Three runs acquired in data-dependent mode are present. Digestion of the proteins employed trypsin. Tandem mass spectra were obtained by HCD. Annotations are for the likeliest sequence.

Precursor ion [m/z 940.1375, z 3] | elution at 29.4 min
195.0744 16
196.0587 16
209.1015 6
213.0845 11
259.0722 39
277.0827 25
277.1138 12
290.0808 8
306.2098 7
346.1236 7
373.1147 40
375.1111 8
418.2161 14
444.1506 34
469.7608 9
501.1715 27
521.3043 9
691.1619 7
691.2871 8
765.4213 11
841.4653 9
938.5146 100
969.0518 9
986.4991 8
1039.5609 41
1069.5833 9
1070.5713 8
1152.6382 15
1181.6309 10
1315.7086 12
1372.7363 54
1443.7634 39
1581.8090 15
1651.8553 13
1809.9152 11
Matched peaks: y3 = 418.2161; y7 = 841.4653; y8 = 938.5146; y8^2 = 469.7608; y9 = 1039.5609; y10 = 1152.6382; y11 = 1315.7086; y12 = 1372.7363; y13 = 1443.7634; y15 = 1651.8553; y17 = 1809.9152; b2 = 277.0827; b2-CH4SO = 213.0845; b2-H2O = 259.0722; b3-H2O = 373.1147; b4-H2O = 444.1506; b5-H2O = 501.1715; internal-AH = 209.1015; internal-PPNVI = 521.3043
Rank 1: EM[Oxidation]NAGYTLISAAHAGYLTPPNVIWGR
Confidence: probable
Modifications: oxidation on M2 | Theoretical neutral mass: 2817.3908 Da | Cleavages seen: 11 of 25 | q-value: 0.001